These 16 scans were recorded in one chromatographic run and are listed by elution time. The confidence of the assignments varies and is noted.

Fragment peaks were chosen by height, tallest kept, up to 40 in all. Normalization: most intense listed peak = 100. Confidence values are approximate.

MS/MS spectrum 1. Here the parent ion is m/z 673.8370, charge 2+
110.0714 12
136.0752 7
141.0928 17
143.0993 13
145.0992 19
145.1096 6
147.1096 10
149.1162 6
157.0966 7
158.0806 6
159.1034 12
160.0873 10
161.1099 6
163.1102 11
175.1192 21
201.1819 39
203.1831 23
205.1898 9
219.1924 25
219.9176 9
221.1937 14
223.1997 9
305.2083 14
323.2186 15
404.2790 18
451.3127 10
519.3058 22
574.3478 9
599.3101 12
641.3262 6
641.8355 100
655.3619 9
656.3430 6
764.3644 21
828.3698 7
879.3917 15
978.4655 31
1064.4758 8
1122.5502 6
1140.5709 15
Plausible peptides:
#1 (+304.21)-VDQM(+15.99)QYSR: strong, 90%
Formula: C49[13C]7H91N16[15N]O19S
Share of listed intensity explained: 34%
Protein match: DNA-directed RNA polymerase II subunit RPB3 (C7M84_017790, A0A423SJA0)
Protein's organism: Penaeus vannamei
Fragment assignments: 136.08: imm Y, 175.12: y1, 404.28: b1, 519.31: b2, 641.84: precursor-CH4SO^2, 764.36: y6-CH4SO, 828.37: y6, 879.39: y7-CH4SO

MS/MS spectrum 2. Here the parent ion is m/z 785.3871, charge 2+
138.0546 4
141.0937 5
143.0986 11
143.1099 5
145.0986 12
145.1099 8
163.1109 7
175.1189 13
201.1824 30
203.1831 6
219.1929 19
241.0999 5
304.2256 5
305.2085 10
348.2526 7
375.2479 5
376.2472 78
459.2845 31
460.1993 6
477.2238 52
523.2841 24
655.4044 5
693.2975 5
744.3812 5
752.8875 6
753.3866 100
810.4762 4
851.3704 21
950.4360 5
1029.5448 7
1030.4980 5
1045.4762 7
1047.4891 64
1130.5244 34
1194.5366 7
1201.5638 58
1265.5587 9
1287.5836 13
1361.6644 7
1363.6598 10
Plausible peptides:
#1 (+304.21)-AM(+15.99)PVGTTDNMGR: very strong, 99%
Formula: C56[13C]7H108N19[15N]O22S2
Share of listed intensity explained: 63%
Protein match: Basement membrane-specific heparan sulfate proteoglycan core protein (C7M84_024880, A0A3R7MHL2)
Protein's organism: Penaeus vannamei
Fragment assignments: 175.12: y1, 348.25: a1, 376.25: b1, 459.28: b2-CH4SO, 460.20: y4-NH3, 477.22: y4, 523.28: b2, 655.40: b4-CH4SO, 693.30: y6, 753.39: precursor-CH4SO^2, 851.37: y8, 950.44: y9, 1029.54: b8-CH4SO, 1047.49: y10, 1130.52: y11-CH4SO

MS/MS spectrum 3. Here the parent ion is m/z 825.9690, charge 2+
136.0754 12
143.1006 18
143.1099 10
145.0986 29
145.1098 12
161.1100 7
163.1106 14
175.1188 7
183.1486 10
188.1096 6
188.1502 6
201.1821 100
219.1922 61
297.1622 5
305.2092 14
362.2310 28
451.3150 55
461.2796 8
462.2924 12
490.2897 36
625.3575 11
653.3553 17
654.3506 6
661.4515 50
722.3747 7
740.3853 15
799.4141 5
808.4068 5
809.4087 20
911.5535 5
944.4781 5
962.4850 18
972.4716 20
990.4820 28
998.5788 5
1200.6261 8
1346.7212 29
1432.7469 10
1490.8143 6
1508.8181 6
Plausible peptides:
#1 (+304.21)-GQYSSYPIK(+304.21): very strong, 99%
Formula: C62[13C]14H119N17[15N]2O21
Share of listed intensity explained: 50%
Fragment assignments: 136.08: imm Y, 305.21: intact tag, 362.23: b1, 451.32: y1, 462.29: a2, 490.29: b2, 625.36: a3, 653.36: b3, 661.45: y3, 722.37: b4-H2O, 740.39: b4, 809.41: b5-H2O, 911.55: y5, 962.49: a6, 972.47: b6-H2O, 990.48: b6, 998.58: y6, 1200.63: b8

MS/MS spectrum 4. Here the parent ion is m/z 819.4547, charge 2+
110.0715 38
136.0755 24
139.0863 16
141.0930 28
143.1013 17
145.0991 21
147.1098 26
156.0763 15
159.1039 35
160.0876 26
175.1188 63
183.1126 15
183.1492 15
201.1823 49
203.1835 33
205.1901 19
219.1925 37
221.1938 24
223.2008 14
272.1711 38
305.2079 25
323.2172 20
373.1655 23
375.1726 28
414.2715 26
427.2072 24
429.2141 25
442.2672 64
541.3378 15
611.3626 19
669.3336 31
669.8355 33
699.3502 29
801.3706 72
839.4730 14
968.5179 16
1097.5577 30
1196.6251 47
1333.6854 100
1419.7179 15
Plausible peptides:
#1 (+304.21)-HVEEVESVLHR: strong, 90%
Formula: C64[13C]7H116N21[15N]O22
Share of listed intensity explained: 25%
Fragment assignments: 110.07: imm H, 175.12: y1, 442.27: b1, 541.34: b2, 611.36: y5, 839.47: y7, 968.52: y8, 1097.56: y9, 1196.63: y10

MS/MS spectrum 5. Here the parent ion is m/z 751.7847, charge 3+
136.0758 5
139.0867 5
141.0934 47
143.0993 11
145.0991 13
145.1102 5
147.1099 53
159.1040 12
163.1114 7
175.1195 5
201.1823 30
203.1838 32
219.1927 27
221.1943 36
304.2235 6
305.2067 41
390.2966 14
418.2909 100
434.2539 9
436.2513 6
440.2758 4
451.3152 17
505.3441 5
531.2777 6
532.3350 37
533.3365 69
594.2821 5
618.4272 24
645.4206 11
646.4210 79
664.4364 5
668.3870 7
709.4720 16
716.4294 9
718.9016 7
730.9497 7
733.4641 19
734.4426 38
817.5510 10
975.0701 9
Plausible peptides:
#1 (+304.21)-EC(+57.02)PALEK(+304.21)PAVVK(+304.21): moderate, 75%
#2 something else: very weak, 25%
Fragment assignments: 434.25: b1, 451.32: y1, 594.28: b2, 718.90: b7^2

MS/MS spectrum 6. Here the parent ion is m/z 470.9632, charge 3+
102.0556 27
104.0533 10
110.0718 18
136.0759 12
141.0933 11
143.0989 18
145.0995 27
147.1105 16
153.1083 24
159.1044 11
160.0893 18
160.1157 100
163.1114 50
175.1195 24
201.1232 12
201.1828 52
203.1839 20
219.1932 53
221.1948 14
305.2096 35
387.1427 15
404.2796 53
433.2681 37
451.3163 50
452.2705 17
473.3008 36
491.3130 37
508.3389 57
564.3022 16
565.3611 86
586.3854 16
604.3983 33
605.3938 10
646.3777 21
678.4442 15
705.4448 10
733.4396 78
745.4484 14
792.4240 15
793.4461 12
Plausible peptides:
#1 (+304.21)-VSLELGGK(+304.21): very strong, 99%
Formula: C49[13C]14H111N15[15N]2O18
Share of listed intensity explained: 46%
Protein match: 10-formyltetrahydrofolate dehydrogenase (C7M84_014802, A0A3R7PD39)
Protein's organism: Penaeus vannamei
Fragment assignments: 102.06: imm E, 201.12: int(SL), 305.21: intact tag, 404.28: b1, 451.32: y1, 473.30: b2-H2O, 491.31: b2, 508.34: y2, 565.36: y3, 586.39: b3-H2O, 604.40: b3, 678.44: y4, 705.44: a4, 733.44: b4

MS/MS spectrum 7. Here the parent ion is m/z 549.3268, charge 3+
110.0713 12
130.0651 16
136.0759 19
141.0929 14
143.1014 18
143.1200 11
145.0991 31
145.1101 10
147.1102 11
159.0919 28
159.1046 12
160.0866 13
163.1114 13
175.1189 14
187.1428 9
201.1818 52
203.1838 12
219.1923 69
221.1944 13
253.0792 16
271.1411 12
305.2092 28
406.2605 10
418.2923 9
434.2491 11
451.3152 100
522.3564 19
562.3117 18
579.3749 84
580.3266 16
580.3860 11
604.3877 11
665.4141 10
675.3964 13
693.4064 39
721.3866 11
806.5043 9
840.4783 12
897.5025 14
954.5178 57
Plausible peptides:
#1 (+304.21)-TSSLFGGIGAK(+304.21): very strong, 99%
Formula: C60[13C]14H124N18[15N]2O21
Share of listed intensity explained: 45%
Protein match: Tumor protein D54 (C7M84_004607, A0A423TJZ6)
Protein's organism: Penaeus vannamei
Fragment assignments: 406.26: b1, 451.32: y1, 522.36: y2, 562.31: b3-H2O, 579.37: y3, 580.33: b3, 665.41: a4, 675.40: b4-H2O, 693.41: b4, 806.50: y6, 840.48: b5, 897.50: b6, 954.52: b7

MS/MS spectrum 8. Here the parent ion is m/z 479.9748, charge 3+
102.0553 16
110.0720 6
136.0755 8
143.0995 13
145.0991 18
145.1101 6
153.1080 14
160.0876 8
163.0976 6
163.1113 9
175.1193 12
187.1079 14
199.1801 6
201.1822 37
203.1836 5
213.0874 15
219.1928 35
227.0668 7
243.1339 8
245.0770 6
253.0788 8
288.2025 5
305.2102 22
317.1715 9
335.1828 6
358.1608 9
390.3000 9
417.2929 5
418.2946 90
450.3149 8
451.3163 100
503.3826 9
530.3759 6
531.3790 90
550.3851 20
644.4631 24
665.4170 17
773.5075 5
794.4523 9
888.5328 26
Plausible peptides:
#1 (+304.21)-LLLEDVK(+304.21): very strong, 99%
Formula: C52[13C]14H116N14[15N]2O18
Share of listed intensity explained: 64%
Protein match: Uncharacterized protein (C7M84_001722, A0A423TT13)
Protein's organism: Penaeus vannamei
Fragment assignments: 102.06: imm E, 227.07: int(ED-H2O), 243.13: int(LE), 245.08: int(ED), 305.21: intact tag, 358.16: int(LED), 390.30: a1, 418.29: b1, 451.32: y1, 503.38: a2, 531.38: b2, 550.39: y2, 644.46: b3, 665.42: y3, 773.51: b4, 794.45: y4, 888.53: b5

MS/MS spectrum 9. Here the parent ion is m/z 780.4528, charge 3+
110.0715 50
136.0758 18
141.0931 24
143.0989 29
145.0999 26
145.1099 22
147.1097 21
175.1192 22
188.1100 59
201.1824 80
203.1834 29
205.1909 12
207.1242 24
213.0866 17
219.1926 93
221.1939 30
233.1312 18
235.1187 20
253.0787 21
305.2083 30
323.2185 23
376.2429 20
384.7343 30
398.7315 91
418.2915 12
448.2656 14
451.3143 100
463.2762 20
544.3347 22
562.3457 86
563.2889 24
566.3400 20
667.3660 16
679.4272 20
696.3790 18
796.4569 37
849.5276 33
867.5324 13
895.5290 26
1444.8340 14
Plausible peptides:
#1 (+304.21)-ASVPHVPDLGNVGLLDK(+304.21): very strong, 99%
Formula: C91[13C]14H175N27[15N]2O30
Share of listed intensity explained: 53%
Protein match: Deoxyribonuclease I (B8YN15)
Protein's organism: Penaeus vannamei
Fragment assignments: 110.07: imm H, 207.12: int(PH-CO), 213.09: int(PD), 235.12: int(PH), 305.21: intact tag, 376.24: b1, 398.73: b5^2, 448.27: b6^2, 451.31: y1, 463.28: b2, 544.33: b3-H2O, 562.35: b3, 566.34: y2, 679.43: y3, 696.38: b11^2, 796.46: b5, 849.53: y5, 867.53: a6, 895.53: b6, 1444.83: y11

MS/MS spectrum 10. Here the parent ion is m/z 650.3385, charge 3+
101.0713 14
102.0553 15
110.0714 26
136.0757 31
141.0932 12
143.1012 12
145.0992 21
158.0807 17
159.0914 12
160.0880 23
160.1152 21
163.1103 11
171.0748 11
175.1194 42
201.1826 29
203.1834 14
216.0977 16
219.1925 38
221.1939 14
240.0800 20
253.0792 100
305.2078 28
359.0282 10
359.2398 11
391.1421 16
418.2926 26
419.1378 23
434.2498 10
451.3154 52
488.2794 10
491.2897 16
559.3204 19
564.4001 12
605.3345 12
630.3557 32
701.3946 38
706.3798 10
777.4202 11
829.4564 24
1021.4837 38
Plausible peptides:
#1 (+304.21)-WNTAEDVQAAAEAIR: very strong, 99%
Formula: C77[13C]7H133N24[15N]O28
Share of listed intensity explained: 34%
Protein match: Ran-GTPase activating protein 1 C-terminal domain-containing protein (C7M84_001272, A0A3R7PR40)
Protein's organism: Penaeus vannamei
Fragment assignments: 101.07: imm Q, 102.06: imm E, 159.09: imm W, 175.12: y1, 359.24: y3, 488.28: y4, 491.29: b1, 559.32: y5, 605.33: b2, 630.36: y6, 701.39: y7, 706.38: b3, 777.42: b4, 829.46: y8, 1021.48: b6

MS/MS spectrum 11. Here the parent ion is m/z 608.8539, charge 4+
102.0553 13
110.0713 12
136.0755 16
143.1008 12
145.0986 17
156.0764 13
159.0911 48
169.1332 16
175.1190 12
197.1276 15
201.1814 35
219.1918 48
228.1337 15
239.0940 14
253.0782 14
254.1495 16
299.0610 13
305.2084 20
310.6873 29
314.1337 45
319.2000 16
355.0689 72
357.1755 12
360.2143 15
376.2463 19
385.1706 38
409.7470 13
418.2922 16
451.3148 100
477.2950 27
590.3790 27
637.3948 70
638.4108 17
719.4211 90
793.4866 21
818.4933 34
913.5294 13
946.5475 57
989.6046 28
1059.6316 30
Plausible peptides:
#1 (+304.21)-ATIEVQIPTDAPVGVWK(+304.21): very strong, 99%
Formula: C98[13C]14H182N26[15N]2O31
Share of listed intensity explained: 67%
Fragment assignments: 102.06: imm E, 159.09: imm W, 169.13: int(PV-CO), 197.13: int(PV), 228.13: int(VQ), 254.15: int(PVG), 310.69: y2-NH3^2, 314.13: int(PTD), 319.20: y2^2, 357.18: int(EVQ), 376.25: b1, 385.17: int(PTDA), 451.31: y1, 477.30: b2, 590.38: b3, 637.39: y2, 719.42: b4, 793.49: y4, 818.49: b5, 946.55: b6, 989.60: y6, 1059.63: b7

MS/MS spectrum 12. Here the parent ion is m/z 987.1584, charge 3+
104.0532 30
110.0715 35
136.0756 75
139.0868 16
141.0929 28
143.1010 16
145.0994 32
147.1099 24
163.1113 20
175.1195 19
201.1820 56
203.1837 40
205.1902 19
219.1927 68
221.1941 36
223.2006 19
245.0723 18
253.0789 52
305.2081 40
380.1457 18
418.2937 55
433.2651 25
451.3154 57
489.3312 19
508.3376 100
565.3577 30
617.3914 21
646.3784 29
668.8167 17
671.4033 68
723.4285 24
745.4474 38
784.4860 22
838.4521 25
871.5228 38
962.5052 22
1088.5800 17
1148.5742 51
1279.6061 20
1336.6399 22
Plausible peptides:
#1 (+304.21)-LAQTDEADMGMTYDELSLYGK(+304.21): very strong, 99%
Formula: C114[13C]14H203N29[15N]2O44S2
Share of listed intensity explained: 45%
Protein match: Glutamine-dependent NAD(+) synthetase (C7M84_005845, A0A423TGN5)
Protein's organism: Penaeus vannamei
Fragment assignments: 104.05: imm M, 136.08: imm Y, 380.15: int(TYD), 418.29: b1, 451.32: y1, 489.33: b2, 508.34: y2, 617.39: b3, 671.40: y3, 784.49: y4, 871.52: y5, 962.51: b6, 1148.57: b8, 1279.61: b9, 1336.64: b10

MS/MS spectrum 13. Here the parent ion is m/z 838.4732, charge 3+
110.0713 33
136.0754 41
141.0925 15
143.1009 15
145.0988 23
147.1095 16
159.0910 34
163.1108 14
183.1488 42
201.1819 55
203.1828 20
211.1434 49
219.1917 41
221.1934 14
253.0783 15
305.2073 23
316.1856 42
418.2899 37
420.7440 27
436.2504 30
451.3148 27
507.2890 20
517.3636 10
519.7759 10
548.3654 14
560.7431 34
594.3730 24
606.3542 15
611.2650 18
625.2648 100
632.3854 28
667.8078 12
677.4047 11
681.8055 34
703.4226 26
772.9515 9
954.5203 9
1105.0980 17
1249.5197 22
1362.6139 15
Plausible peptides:
#1 (+304.21)-MAVTFDLEDLQLRPEK(+304.21): strong, 90%
Formula: C98[13C]14H185N27[15N]2O33S
Share of listed intensity explained: 14%
Protein match: Mitochondrial-processing peptidase subunit alpha (C7M84_003981, A0A423TLP0)
Protein's organism: Penaeus vannamei
Fragment assignments: 436.25: b1, 451.31: y1, 507.29: b2, 594.37: y7^2, 606.35: b3, 677.40: y3, 772.95: y10^2, 954.52: y13^2

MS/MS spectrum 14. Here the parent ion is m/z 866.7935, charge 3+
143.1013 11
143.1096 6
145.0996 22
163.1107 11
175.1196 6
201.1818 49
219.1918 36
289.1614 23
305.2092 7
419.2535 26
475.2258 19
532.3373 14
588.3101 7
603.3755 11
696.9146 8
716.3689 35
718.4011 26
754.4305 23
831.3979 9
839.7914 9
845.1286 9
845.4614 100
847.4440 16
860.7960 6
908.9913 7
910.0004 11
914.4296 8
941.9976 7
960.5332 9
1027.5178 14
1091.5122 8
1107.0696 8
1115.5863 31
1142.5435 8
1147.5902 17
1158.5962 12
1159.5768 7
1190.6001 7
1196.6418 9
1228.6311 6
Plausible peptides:
#1 (+304.21)-NLADEIK(+304.21)DLM(+15.99)DQIGEGGR: very strong, 99%
Formula: C95[13C]14H184N30[15N]2O38S
Share of listed intensity explained: 59%
Fragment assignments: 175.12: y1, 289.16: y3, 305.21: intact tag, 419.25: b1, 475.23: y5, 532.34: b2, 588.31: y6, 603.38: b3, 696.91: b7^2, 716.37: y7, 718.40: b4, 754.43: b8^2, 831.40: y8, 845.46: precursor-CH4SO^3, 847.44: b5, 860.80: precursor-H2O^3, 914.43: y9-CH4SO, 942.00: b11^2, 960.53: b6, 1027.52: y10-CH4SO, 1091.51: y10, 1142.54: y11-CH4SO

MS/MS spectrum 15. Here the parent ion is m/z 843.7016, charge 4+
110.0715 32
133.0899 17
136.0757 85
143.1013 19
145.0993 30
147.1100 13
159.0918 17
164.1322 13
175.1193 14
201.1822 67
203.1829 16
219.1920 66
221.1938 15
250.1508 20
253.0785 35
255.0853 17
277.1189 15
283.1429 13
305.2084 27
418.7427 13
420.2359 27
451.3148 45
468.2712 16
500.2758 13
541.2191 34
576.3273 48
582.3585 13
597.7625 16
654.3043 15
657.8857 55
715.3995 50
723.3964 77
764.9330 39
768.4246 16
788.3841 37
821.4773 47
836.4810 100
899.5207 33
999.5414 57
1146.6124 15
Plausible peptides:
#1 (+304.21)-DGVFIYFEDNAGVIVNNK(+304.21)GEMK(+304.21): strong, 90%
Formula: C131[13C]21H239N36[15N]3O44S
Share of listed intensity explained: 43%
Protein match: Large ribosomal subunit protein uL14 (C7M84_003874, A0A423TLX9)
Protein's organism: Penaeus vannamei
Fragment assignments: 136.08: imm Y, 277.12: int(FE), 420.24: b1, 451.31: y1, 576.33: b3, 582.36: y2, 657.89: y6^2, 723.40: b4, 768.42: y4, 836.48: b5, 999.54: b6, 1146.61: b7

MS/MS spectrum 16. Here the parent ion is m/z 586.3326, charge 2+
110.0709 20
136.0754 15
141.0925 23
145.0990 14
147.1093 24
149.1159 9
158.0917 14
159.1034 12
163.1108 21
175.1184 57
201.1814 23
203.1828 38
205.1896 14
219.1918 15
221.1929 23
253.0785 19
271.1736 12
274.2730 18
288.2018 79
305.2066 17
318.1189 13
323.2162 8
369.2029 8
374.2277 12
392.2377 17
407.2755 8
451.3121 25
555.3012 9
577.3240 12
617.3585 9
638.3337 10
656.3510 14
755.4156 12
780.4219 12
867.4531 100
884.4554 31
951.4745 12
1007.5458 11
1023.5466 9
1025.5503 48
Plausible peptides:
#1 (+304.21)-SYTVELR: very strong, 99%
Formula: C45[13C]7H86N13[15N]O16
Share of listed intensity explained: 36%
Fragment assignments: 136.08: imm Y, 158.09: y1-NH3, 175.12: y1, 271.17: y2-NH3, 288.20: y2, 392.24: b1, 555.30: b2, 577.32: precursor-H2O^2, 617.36: y5, 638.33: b3-H2O, 656.35: b3, 755.42: b4, 780.42: y6, 884.46: b5

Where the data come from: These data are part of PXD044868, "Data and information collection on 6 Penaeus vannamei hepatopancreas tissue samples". The material is from Penaeus vannamei. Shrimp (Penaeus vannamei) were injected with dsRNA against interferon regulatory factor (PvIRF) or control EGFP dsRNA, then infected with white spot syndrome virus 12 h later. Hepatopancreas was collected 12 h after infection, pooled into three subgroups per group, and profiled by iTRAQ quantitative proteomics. Sample details: material: hepatopancreas; treatment: white spot syndrome virus infection; time: 12 h post infection. Protease: trypsin. The instrument used was Q Exactive HF.